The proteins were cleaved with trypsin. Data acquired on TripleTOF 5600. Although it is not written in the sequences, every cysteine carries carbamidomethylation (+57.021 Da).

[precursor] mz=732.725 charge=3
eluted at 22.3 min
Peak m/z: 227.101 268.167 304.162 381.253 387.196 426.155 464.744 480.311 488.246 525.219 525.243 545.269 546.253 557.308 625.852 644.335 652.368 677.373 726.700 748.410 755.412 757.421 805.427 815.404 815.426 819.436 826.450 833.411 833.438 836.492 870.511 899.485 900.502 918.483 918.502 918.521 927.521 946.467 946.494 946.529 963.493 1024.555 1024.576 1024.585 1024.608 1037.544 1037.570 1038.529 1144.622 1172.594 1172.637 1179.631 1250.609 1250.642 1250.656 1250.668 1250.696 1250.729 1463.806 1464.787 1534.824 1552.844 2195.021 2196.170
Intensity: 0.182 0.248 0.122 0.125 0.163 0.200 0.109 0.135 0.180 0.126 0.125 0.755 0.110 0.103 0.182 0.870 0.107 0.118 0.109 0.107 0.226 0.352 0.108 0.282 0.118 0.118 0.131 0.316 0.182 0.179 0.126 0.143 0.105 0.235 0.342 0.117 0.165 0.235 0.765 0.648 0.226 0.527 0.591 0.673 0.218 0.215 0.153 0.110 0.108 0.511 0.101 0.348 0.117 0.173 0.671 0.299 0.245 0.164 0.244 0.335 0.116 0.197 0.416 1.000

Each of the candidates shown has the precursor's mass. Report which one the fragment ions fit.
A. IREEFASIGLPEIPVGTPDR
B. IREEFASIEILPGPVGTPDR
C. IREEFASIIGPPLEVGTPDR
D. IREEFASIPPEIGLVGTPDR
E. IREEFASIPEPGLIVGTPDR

The answer is IREEFASIPEPGLIVGTPDR, option E. b and y ions matched: 11 for A, 11 for B, 11 for C, 13 for D and 16 for E.

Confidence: 99%
Fragment assignments: 268.167 [int. PGL], 381.253 [int. PGLI], 387.196 [y3], 464.744 [b8-H2O++], 480.311 [int. PGLIV], 488.246 [y4], 545.269 [y5], 625.852 [y12++], 644.335 [y6], 757.421 [y7], 805.427 [a7], 815.404 [b7-H2O], 826.450 [b15++], 833.411 [b7], 870.511 [y8], 899.485 [y17++], 918.502 [a8], 927.521 [y9], 946.494 [b8], 1024.576 [y10], 1172.594 [b10], 1250.668 [y12], 1534.824 [b14-H2O], 1552.844 [b14], 2196.170 [prec]